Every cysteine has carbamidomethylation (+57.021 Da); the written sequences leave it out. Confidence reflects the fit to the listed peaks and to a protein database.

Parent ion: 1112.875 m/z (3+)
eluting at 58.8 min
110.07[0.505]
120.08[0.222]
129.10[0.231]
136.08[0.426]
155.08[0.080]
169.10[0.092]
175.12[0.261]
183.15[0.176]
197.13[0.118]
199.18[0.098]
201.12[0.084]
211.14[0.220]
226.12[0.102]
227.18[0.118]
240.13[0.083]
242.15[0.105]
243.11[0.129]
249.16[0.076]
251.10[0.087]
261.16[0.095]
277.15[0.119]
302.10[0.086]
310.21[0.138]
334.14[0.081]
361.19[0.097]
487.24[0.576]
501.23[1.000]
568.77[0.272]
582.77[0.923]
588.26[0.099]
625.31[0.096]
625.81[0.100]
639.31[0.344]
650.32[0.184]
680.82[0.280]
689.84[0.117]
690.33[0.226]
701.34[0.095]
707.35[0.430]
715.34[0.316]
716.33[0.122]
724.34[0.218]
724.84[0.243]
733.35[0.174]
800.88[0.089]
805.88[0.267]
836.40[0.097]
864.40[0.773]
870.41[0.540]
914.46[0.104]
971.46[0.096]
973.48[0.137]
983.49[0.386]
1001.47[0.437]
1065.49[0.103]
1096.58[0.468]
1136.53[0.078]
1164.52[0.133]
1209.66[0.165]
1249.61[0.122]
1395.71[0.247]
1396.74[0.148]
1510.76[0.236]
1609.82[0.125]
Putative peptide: GQMRDLYHYITSYVVDGEIIIYGPAYSGR
Certainty: strong
Calculated monoisotopic mass: 3335.6285 Da
Bond coverage: 18 of 28
Neutral mass: 3335.603 Da
Residues the ladder does not order: G1-D5, Y13-V14, G17-E18, P24-G28
Marked peaks:
- 110.07: Imm-H
- 136.08: Imm-Y
- 155.08: internal GP
- 169.10: internal PA
- 175.12: y1
- 199.18: internal II-CO
- 226.12: internal GPA
- 227.18: internal II
- 249.16: internal LY-CO
- 251.10: internal SY
- 277.15: internal LY
- 302.10: internal DGE
- 501.23: b8(2+)
- 582.77: b9(2+)
- 588.26: b5
- 639.31: b10(2+)
- 650.32: y6
- 680.82: b11-H2O(2+)
- 689.84: b11(2+)
- 701.34: b6
- 707.35: y7
- 724.34: b12-H2O(2+)
- 724.84: b12-H2O(2+) 13C
- 733.35: b12(2+)
- 805.88: b13-H2O(2+)
- 836.40: a7
- 864.40: b7
- 870.41: y8
- 971.46: b16(2+)
- 983.49: y9
- 1001.47: b8
- 1096.58: y10
- 1136.53: a9
- 1164.52: b9
- 1209.66: y11
- 1395.71: y13
- 1510.76: y14
- 1609.82: y15

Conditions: Recorded for this sample: run type: standard. Fragmentation type: HCD. Sample: chemically synthesised peptides.